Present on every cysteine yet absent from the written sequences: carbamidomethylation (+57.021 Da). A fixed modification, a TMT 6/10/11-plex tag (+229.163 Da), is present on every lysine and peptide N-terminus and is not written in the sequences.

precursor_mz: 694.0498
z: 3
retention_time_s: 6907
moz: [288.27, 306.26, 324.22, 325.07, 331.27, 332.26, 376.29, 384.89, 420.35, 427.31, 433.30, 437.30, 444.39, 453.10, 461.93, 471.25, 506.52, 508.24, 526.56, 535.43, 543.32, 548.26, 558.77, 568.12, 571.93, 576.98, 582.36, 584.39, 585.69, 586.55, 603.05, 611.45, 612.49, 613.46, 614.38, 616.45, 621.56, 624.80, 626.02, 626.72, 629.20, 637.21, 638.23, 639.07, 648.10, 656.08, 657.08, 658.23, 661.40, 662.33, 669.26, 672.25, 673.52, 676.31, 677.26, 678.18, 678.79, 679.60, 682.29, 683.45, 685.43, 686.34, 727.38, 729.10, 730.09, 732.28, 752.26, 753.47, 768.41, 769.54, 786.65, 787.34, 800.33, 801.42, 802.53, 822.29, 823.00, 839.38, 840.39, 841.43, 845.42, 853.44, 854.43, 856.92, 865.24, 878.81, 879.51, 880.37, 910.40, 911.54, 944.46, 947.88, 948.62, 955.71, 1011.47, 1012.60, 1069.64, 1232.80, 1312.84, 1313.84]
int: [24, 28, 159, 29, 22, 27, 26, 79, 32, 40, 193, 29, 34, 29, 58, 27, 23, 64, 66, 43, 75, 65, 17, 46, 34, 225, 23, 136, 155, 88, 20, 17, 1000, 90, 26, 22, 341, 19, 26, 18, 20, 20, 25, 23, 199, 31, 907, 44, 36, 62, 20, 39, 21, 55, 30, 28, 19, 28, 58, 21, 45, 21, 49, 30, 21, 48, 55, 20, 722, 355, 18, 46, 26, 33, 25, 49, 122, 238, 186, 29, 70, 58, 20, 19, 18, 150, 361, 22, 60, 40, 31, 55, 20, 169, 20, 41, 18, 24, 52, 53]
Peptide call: IQLPATSETAAPYAIHPA (confident, 99%)
Molecular formula: C92[13C]4H151N22[15N]O28
Monoisotopic mass: 2079.1203 Da
Precursor error: +3.5 ppm
Bond coverage: 10 of 17
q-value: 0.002
Source protein: Narbonolide/10-deoxymethynolide synthase PikA1 (PAPYR_8948, A0ABQ8U9J5)
Organism: Paratrimastix pyriformis
Precursor neutral mass: 2079.128 Da
Identified fragments: y3 = 324.22; y4 = 437.30; y5 = 508.24; y7 = 768.41; y8 = 839.38; y9 = 910.40; y10 = 1011.47; b2 = 471.25; b3 = 584.39; b6 = 853.44; b8 = 1069.64; b9++ = 585.69; b10++ = 621.56; b11 = 1312.84; b11++ = 657.08; b15++ = 878.81; b9-H2O++ = 576.98; b10-H2O++ = 612.49; b11-H2O++ = 648.10; y7 13C = 769.54; b6 13C = 854.43; y9 13C = 911.54; b11 13C = 1313.84

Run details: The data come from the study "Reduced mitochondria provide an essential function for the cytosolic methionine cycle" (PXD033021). The biological material was derived from Paratrimastix pyriformis. The study maps the subcellular proteome of the free-living anaerobic flagellate Paratrimastix pyriformis, which has reduced mitochondria, using LOPIT. Differential centrifugation fractions were TMT-labelled, pooled into one multiplex and split into high-pH reversed-phase fractions, to assign proteins to organelles including those of one-carbon folate metabolism. Conditions of this sample: material: cells; tmt channels: differential centrifugation subcellular fractions (LOPIT). enzyme=trypsin. Instrument used: Orbitrap Fusion. Fragmentation used: CID. The fragment scans are low resolution (about ±0.5 m/z).